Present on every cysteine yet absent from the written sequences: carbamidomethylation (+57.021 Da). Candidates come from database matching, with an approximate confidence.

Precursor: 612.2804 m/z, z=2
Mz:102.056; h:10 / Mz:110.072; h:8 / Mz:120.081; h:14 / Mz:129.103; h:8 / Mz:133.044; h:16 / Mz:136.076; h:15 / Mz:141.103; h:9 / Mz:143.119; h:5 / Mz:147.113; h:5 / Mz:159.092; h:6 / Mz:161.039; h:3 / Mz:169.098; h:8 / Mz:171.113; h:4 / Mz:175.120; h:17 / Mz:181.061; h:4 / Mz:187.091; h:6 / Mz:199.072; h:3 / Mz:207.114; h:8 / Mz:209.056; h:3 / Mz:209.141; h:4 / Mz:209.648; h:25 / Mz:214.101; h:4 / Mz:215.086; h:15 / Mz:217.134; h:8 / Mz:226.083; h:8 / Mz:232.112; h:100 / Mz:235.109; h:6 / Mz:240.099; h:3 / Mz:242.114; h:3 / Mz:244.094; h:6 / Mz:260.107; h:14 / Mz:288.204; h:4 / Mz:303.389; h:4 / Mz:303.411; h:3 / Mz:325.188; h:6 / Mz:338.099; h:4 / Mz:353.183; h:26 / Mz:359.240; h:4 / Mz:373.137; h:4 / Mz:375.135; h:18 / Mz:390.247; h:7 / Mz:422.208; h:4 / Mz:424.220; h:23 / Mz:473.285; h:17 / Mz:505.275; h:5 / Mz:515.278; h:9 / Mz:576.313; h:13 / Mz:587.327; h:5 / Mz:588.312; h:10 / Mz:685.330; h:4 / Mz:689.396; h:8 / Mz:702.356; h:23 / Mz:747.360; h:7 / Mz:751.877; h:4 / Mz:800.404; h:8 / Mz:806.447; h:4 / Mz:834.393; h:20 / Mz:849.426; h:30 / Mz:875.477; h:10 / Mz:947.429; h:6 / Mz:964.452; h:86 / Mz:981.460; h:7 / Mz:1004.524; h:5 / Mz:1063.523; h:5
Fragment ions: {"120.081": "immonium F", "133.044": "a1", "175.120": "y1", "232.112": "a2", "260.107": "b2", "288.204": "y2", "359.240": "y3", "375.135": "b3", "473.285": "y4", "588.312": "y5", "685.330": "y6-NH3", "702.356": "y6", "849.426": "y7", "947.429": "y8-NH3", "964.452": "y8", "1063.523": "y9"}
Best hit: CVDFNDNALR, near certain
Modifications: only the fixed ones
Precursor mass error: +5.0 ppm
Backbone bonds with an ion: 9 of 9
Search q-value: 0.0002
Protein's organism: Drosophila melanogaster
Neutral mass: 1222.546 Da

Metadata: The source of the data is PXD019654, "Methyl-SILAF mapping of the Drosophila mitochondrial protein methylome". The sample was obtained from Drosophila melanogaster. For digestion, trypsin was used. Note that fragmentation was by HCD.